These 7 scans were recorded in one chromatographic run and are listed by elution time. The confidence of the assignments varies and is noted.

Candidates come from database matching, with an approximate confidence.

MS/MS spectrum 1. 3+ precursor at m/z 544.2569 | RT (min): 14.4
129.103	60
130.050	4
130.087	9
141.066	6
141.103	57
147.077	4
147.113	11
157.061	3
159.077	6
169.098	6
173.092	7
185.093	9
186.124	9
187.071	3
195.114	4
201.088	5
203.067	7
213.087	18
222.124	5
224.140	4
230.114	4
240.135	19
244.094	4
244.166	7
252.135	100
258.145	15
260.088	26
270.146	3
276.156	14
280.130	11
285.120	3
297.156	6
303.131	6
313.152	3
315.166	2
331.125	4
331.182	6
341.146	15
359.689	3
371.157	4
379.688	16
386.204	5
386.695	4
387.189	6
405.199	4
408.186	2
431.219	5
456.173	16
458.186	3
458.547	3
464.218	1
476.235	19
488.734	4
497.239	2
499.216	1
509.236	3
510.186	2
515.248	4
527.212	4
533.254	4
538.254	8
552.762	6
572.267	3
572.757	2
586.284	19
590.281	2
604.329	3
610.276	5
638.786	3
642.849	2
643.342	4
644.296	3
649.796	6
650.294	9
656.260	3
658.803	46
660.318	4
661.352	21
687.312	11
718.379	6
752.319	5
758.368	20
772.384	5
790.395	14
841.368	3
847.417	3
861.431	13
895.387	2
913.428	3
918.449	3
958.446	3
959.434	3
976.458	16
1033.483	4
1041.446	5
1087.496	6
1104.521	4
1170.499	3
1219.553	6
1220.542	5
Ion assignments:
- 147.113: y(1) +K
- 276.156: y(2) +E
- 405.199: y(3) +E
- 476.235: y(4) +A
- 604.329: y(5) +K
- 661.352: y(6) +G
- 331.182: y(6)++
- 790.395: y(7) +E
- 861.431: y(8) +A
- 431.219: y(8)++
- 976.458: y(9) +D
- 488.734: y(9)++
- 1104.521: y(10) +Q
- 552.762: y(10)++
- 1219.553: y(11) +D
- 610.276: y(11)++
- 658.803: y(12)++ +P
- 187.071: b(1) +(+57.02)-E
- 315.166: b(2) +K
- 841.368: b(7)
- 129.103: y(1)-H2O
- 130.087: y(1)-NH3
- 258.145: y(2)-H2O
- 387.189: y(3)-H2O
- 643.342: y(6)-H2O
- 772.384: y(7)-H2O
- 386.695: y(7)-H2O++
- 958.446: y(9)-H2O
- 959.434: y(9)-NH3
- 1087.496: y(10)-NH3
- 649.796: y(12)-H2O++
- 650.294: y(12)-NH3++
- 297.156: b(2)-H2O
- 509.236: b(4)-H2O
- 752.319: b(6)-H2O
- 159.077: a(1)
- 538.254: p-H2O+++
- 341.146: internal PDQ
- 386.204: internal AEGK
- 456.173: internal PDQD
- 527.212: internal PDQDA
Hits:
#1 (+57.02)-EKPDQDAEGKAEEK [0.85]
Order not shown by the fragments: none

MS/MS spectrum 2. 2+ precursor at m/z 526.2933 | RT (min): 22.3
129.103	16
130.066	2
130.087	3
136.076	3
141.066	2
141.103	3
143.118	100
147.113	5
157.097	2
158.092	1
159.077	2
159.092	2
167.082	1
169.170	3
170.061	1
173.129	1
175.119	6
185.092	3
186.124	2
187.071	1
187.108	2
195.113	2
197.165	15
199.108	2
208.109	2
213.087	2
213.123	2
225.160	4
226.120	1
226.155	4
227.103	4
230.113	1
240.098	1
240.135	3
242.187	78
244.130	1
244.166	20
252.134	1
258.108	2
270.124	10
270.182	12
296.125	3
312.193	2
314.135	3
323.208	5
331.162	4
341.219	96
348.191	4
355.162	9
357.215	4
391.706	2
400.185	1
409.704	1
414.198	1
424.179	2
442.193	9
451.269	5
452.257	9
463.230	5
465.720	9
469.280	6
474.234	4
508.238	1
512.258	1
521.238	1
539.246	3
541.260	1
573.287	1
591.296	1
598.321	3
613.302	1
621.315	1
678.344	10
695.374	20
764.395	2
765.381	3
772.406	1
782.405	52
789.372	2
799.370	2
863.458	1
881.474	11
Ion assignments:
- 147.113: y(1) +K
- 244.166: y(2) +P
- 341.219: y(3) +P
- 469.280: y(4) +Q
- 598.321: y(5) +E
- 695.374: y(6) +P
- 348.191: y(6)++
- 782.405: y(7) +S
- 391.706: y(7)++
- 881.474: y(8) +V
- 270.182: b(2) +(+57.02)-LV
- 357.215: b(3) +S
- 129.103: y(1)-H2O
- 130.087: y(1)-NH3
- 226.155: y(2)-H2O
- 323.208: y(3)-H2O
- 451.269: y(4)-H2O
- 678.344: y(6)-NH3
- 764.395: y(7)-H2O
- 765.381: y(7)-NH3
- 863.458: y(8)-H2O
- 143.118: a(1)
- 242.187: a(2)
- 157.097: internal SP-CO
- 167.082: internal SP-H2O
- 185.092: internal SP
- 187.108: internal VS
- 195.113: internal PP
- 199.108: internal PE-CO
- 226.120: internal QP
- 227.103: internal PE
- 230.113: internal EQ-CO
- 240.098: internal EQ-H2O
- 258.108: internal EQ
- 296.125: internal SPE-H2O
- 314.135: internal SPE
- 355.162: internal PEQ
- 442.193: internal SPEQ
Hits:
#1 (+57.02)-LVSPEQPPK [0.85]
Order not shown by the fragments: none

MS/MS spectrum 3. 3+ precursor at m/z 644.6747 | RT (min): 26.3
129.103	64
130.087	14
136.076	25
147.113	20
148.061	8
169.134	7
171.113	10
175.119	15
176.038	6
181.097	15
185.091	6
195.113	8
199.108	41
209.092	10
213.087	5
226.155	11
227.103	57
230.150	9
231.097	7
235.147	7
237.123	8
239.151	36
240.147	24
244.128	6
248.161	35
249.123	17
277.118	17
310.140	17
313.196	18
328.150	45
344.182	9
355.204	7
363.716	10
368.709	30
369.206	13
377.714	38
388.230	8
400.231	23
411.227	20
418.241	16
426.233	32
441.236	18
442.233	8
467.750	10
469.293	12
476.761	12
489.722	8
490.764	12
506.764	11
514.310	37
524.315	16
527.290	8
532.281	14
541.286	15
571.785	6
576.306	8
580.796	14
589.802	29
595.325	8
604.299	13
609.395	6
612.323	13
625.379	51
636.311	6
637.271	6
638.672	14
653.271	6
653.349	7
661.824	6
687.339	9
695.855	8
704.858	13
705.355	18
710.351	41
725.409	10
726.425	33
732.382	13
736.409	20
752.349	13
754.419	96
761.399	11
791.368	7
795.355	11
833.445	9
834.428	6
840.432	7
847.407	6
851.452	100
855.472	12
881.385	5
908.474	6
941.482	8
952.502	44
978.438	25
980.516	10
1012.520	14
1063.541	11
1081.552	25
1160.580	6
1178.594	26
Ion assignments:
- 147.113: y(1) +K
- 248.161: y(2) +T
- 411.227: y(3) +Y
- 524.315: y(4) +L
- 653.349: y(5) +E
- 851.452: y(7) +PT
- 952.502: y(8) +T
- 476.761: y(8)++
- 313.196: b(2) +(+57.02)-VR
- 400.231: b(3) +S
- 625.379: b(5) +PK
- 754.419: b(6) +E
- 377.714: b(6)++
- 426.233: b(7)++ +P
- 980.516: b(8) +E
- 490.764: b(8)++
- 1081.552: b(9) +T
- 541.286: b(9)++
- 589.802: b(10)++ +P
- 704.858: b(12)++ +TE
- 761.399: b(13)++ +L
- 130.087: y(1)-NH3
- 230.150: y(2)-H2O
- 833.445: y(7)-H2O
- 834.428: y(7)-NH3
- 467.750: y(8)-H2O++
- 1160.580: y(10)-H2O
- 736.409: b(6)-H2O
- 368.709: b(6)-H2O++
- 369.206: b(6)-NH3++
- 1063.541: b(9)-H2O
- 532.281: b(9)-H2O++
- 580.796: b(10)-H2O++
- 695.855: b(12)-H2O++
- 129.103: a(1)
- 726.425: a(6)
- 638.672: p-H2O+++
- 171.113: internal TP-CO
- 181.097: internal TP-H2O
- 185.091: internal SP
- 199.108: internal TP
- 209.092: internal EP-H2O
- 213.087: internal ET-H2O
- 226.155: internal PK
- 227.103: internal EP
- 231.097: internal ET
- 310.140: internal PET-H2O
- 328.150: internal PET
- 344.182: internal TEL
- 441.236: internal PTEL
- 442.233: internal SPKE
- 604.299: internal PTELY
- 136.076: Y immonium
- 705.355: b(12)++ M+1
Hits:
#1 (+57.02)-VRSPKEPETPTELYTK [0.65]

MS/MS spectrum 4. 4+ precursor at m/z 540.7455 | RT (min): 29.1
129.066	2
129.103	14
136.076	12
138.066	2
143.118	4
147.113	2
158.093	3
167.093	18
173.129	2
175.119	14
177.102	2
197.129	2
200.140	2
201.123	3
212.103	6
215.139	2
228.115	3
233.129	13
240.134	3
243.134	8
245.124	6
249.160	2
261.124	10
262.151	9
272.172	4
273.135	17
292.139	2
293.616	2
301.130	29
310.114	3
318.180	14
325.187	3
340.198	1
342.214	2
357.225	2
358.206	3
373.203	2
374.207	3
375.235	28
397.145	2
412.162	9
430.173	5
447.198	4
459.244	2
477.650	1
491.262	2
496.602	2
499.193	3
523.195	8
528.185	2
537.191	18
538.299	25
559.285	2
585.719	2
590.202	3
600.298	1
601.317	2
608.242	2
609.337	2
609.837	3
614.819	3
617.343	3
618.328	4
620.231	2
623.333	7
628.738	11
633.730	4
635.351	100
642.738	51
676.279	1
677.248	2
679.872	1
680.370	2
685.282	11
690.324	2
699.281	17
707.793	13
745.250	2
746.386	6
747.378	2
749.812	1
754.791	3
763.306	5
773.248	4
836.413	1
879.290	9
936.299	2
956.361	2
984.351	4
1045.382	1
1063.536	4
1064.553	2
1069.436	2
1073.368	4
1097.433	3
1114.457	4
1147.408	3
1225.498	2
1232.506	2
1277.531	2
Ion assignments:
- 175.119: y(1) +R
- 262.151: y(2) +S
- 375.235: y(3) +L
- 538.299: y(4) +Y
- 635.351: y(5) +P
- 318.180: y(5)++
- 301.130: b(2) +HY
- 430.173: b(3) +E
- 590.202: b(4) +C(+57.02)
- 879.290: b(7) +SSD
- 1073.368: b(8) +H(+57.02)
- 537.191: b(8)++
- 585.719: b(9)++ +P
- 642.738: b(10)++ +N
- 699.281: b(11)++ +L
- 763.306: b(12)++ +Q
- 158.093: y(1)-NH3
- 245.124: y(2)-NH3
- 357.225: y(3)-H2O
- 358.206: y(3)-NH3
- 617.343: y(5)-H2O
- 618.328: y(5)-NH3
- 746.386: y(6)-NH3
- 373.203: y(6)-H2O++
- 412.162: b(3)-H2O
- 528.185: b(8)-H2O++
- 633.730: b(10)-H2O++
- 754.791: b(12)-NH3++
- 273.135: a(2)
- 1045.382: a(8)
- 173.129: internal LS-CO
- 201.123: internal LS
- 212.103: internal PN
- 233.129: internal PY-CO
- 261.124: internal PY
- 292.139: internal H(+57.02)P
- 310.114: internal DH(+57.02)
- 325.187: internal PNL
- 374.207: internal PYL
- 397.145: internal SDH(+57.02)
- 136.076: Y immonium
Hits:
#1 HYEC(+57.02)SSDH(+57.02)PNLQPYLSR [0.75]

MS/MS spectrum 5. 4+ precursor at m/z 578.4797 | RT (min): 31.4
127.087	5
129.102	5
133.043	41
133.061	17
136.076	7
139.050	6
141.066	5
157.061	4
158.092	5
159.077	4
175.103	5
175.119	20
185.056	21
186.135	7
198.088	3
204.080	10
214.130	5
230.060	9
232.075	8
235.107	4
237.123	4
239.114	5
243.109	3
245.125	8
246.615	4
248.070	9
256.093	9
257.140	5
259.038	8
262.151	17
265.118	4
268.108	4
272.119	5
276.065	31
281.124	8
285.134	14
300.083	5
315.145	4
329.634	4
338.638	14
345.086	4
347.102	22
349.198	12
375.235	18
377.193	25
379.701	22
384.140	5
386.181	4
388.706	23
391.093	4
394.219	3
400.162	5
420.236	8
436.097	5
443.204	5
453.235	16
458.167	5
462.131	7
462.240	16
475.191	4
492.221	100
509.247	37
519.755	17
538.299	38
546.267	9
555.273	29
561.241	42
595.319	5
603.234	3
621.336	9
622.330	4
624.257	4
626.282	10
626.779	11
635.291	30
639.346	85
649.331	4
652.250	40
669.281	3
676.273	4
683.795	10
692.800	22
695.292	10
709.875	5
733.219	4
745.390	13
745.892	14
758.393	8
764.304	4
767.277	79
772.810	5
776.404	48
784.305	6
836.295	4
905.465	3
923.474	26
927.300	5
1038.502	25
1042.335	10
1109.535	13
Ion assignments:
- 175.119: y(1) +R
- 262.151: y(2) +S
- 375.235: y(3) +L
- 538.299: y(4) +Y
- 639.346: y(5) +T
- 776.404: y(6) +H
- 388.706: y(6)++
- 923.474: y(7) +F
- 462.240: y(7)++
- 1038.502: y(8) +D
- 519.755: y(8)++
- 1109.535: y(9) +A
- 555.273: y(9)++
- 635.291: y(10)++ +C(+57.02)
- 692.800: y(11)++ +D
- 772.810: y(12)++ +C(+57.02)
- 214.130: b(1) +(+57.02)-R
- 377.193: b(2) +Y
- 492.221: b(3) +D
- 246.615: b(3)++
- 652.250: b(4) +C(+57.02)
- 767.277: b(5) +D
- 384.140: b(5)++
- 927.300: b(6) +C(+57.02)
- 1042.335: b(7) +D
- 158.092: y(1)-NH3
- 245.125: y(2)-NH3
- 621.336: y(5)-H2O
- 758.393: y(6)-H2O
- 379.701: y(6)-H2O++
- 905.465: y(7)-H2O
- 453.235: y(7)-H2O++
- 546.267: y(9)-H2O++
- 626.282: y(10)-H2O++
- 626.779: y(10)-NH3++
- 683.795: y(11)-H2O++
- 764.304: y(12)-NH3++
- 475.191: b(3)-NH3
- 186.135: a(1)
- 349.198: a(2)
- 624.257: a(4)
- 204.080: internal C(+57.02)A-CO
- 232.075: internal C(+57.02)A
- 237.123: internal TY-CO
- 239.114: internal HT
- 248.070: internal DC(+57.02)-CO
- 257.140: internal FH-CO
- 265.118: internal TY
- 276.065: internal DC(+57.02)
- 285.134: internal FH
- 347.102: internal DC(+57.02)A
- 386.181: internal FHT
- 391.093: internal DC(+57.02)D
- 400.162: internal DFH
- 436.097: internal C(+57.02)DC(+57.02)
- 462.131: internal DC(+57.02)AD
- 133.043: C(cam) immonium
- 136.076: Y immonium
Hits:
#1 (+57.02)-RYDC(+57.02)DC(+57.02)DC(+57.02)ADFHTYLSR [0.85]
Order not shown by the fragments: none

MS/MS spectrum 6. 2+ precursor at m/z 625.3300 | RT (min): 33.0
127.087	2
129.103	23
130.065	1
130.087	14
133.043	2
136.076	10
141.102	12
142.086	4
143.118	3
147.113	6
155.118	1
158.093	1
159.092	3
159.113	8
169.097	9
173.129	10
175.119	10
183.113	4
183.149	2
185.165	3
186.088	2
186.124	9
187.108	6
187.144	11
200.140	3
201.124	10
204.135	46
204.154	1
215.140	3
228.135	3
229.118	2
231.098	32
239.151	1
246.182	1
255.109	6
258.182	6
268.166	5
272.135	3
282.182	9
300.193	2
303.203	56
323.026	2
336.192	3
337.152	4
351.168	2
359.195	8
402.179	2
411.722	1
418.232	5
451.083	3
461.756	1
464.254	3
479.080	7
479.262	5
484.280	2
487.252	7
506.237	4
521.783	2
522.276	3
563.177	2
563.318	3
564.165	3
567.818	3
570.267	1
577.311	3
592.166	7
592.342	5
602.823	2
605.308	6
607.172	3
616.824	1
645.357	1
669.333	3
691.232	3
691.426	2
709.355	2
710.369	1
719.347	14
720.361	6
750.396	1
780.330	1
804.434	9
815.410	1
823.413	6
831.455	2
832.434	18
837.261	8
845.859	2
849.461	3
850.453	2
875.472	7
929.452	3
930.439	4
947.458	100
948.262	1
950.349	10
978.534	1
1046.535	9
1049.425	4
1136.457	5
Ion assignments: -
Hits: unidentified

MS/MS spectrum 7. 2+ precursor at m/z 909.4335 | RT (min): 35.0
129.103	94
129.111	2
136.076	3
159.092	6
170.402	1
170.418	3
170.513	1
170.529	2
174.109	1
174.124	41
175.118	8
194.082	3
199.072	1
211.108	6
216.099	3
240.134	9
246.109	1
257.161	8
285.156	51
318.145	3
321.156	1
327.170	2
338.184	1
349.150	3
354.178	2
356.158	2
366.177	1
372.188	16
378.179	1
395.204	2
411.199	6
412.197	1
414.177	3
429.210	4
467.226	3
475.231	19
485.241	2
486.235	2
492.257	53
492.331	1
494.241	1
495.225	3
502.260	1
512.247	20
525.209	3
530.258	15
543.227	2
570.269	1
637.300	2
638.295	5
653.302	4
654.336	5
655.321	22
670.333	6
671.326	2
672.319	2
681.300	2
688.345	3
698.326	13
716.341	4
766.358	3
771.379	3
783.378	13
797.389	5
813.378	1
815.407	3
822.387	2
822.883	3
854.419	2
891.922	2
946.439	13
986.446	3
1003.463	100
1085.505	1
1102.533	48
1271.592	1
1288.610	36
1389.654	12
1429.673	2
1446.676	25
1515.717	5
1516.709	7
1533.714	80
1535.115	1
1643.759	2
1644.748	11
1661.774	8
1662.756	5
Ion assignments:
- 175.118: y(1) +R
- 338.184: y(2) +Y
- 395.204: y(3) +G
- 492.257: y(4) +P
- 655.321: y(5) +Y
- 783.378: y(6) +Q
- 946.439: y(7) +Y
- 1003.463: y(8) +G
- 1102.533: y(9) +V
- 1288.610: y(10) +W
- 1389.654: y(11) +T
- 1446.676: y(12) +G
- 1533.714: y(13) +S
- 1661.774: y(14) +Q
- 285.156: b(2) +(+57.02)-VQ
- 372.188: b(3) +S
- 429.210: b(4) +G
- 530.258: b(5) +T
- 716.341: b(6) +W
- 815.407: b(7) +V
- 1643.759: b(14)
- 321.156: y(2)-NH3
- 378.179: y(3)-NH3
- 475.231: y(4)-NH3
- 638.295: y(5)-NH3
- 766.358: y(6)-NH3
- 986.446: y(8)-NH3
- 1085.505: y(9)-NH3
- 1271.592: y(10)-NH3
- 1644.748: y(14)-NH3
- 822.387: y(14)-H2O++
- 822.883: y(14)-NH3++
- 354.178: b(3)-H2O
- 411.199: b(4)-H2O
- 512.247: b(5)-H2O
- 698.326: b(6)-H2O
- 797.389: b(7)-H2O
- 854.419: b(8)-H2O
- 129.103: a(1)
- 257.161: a(2)
- 502.260: a(5)
- 688.345: a(6)
- 216.099: internal QS
- 246.109: internal SGT
- 318.145: internal YPG
- 349.150: internal GYQ
- 136.076: Y immonium
- 159.092: W immonium
Hits:
#1 (+57.02)-VQSGTWVGYQYPGYR [0.85]
Order not shown by the fragments: none

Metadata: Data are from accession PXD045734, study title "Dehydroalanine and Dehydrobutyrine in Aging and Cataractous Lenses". The sample material stems from Homo sapiens. The study quantifies dehydroalanine and dehydrobutyrine modifications on human lens proteins as a function of donor age and age-related nuclear cataract. Lenses from donors of different age groups, with or without cataract, were dissected into regions and fractionated by solubility before label-free proteomics. The sample: material: lens fiber cells; extract: urea-insoluble fraction. For digestion, trypsin was used. Fragmentation was carried out by HCD, with Q Exactive as the instrument.